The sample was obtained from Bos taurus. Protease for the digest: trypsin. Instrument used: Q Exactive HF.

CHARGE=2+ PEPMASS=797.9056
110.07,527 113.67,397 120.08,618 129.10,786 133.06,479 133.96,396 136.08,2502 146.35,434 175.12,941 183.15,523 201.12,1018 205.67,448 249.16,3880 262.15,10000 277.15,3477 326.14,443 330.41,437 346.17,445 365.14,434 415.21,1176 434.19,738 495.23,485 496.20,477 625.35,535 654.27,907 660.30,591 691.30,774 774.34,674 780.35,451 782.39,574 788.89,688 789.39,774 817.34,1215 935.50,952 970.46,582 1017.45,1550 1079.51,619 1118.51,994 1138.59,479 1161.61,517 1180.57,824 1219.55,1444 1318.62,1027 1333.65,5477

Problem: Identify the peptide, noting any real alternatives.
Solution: (-17.03)-QFRPLPVNPEGDSR
Est. probability: 99%

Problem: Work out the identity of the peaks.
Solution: 120.08 is Imm-F; 175.12 is y1; 262.15 is y2; 415.21 is b3; 434.19 is y4; 625.35 is b5; 660.30 is y6; 774.34 is y7; 788.89 is precursor-H2O^2+; 789.39 is precursor-NH3^2+; 935.50 is b8; 970.46 is y9; 1161.61 is b10; 1333.65 is b12

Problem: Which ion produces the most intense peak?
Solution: m/z 262.15, ion y2, the last 2 residues (SR), charge 1+.

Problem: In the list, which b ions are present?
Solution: b3, b5, b8, b10 and b12.